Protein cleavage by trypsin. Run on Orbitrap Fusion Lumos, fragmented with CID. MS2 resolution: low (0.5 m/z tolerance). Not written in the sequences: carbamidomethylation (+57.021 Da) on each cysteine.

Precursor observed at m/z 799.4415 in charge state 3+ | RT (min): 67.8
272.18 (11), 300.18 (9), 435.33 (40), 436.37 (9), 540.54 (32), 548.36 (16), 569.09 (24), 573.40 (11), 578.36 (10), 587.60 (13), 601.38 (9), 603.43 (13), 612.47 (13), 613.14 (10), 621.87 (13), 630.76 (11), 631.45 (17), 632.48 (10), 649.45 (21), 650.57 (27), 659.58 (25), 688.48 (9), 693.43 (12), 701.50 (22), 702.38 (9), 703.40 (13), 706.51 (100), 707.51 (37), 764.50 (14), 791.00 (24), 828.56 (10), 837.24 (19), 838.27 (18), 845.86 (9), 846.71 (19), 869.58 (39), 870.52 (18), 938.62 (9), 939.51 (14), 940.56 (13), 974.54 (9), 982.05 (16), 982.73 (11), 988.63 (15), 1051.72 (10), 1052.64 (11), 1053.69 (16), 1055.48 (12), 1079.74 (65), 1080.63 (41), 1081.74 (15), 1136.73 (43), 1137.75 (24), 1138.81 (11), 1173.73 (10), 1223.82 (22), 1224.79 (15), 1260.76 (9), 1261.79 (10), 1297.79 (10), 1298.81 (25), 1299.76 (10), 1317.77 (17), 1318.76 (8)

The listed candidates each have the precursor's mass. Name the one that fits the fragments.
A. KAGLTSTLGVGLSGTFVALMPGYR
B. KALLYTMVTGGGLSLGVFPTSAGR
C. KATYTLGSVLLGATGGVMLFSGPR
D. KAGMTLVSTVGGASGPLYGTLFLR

Selected: D, KAGMTLVSTVGGASGPLYGTLFLR. Totals of matched b and y ions: 7 for A, 5 for B, 2 for C and 23 for D.

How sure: 0.99
Fragment ions: 706.51 y6; 1079.74 y9; 1136.73 y10; 1080.63 y9 isotope; 435.33 y3; 869.58 y7; 707.51 y6 isotope; 540.54 y9++; 650.57 b15-H2O++; 659.58 b15++; 569.09 y10++; 1137.75 y10 isotope; 1223.82 y11; 701.50 b7; 649.45 y5; 837.24 b18-H2O++; 870.52 y7 isotope; 1317.77 b15; 548.36 y4; 988.63 b10; 1224.79 y11 isotope; 764.50 b17++; 587.60 b13++; 612.47 y11++; 621.87 b14-H2O++; 982.73 y8; 578.36 b13-H2O++; 1173.73 b13; 702.38 b7 isotope; 1260.76 b14; 436.37 y3 isotope; 688.48 y6-H2O; 1318.76 b15 isotope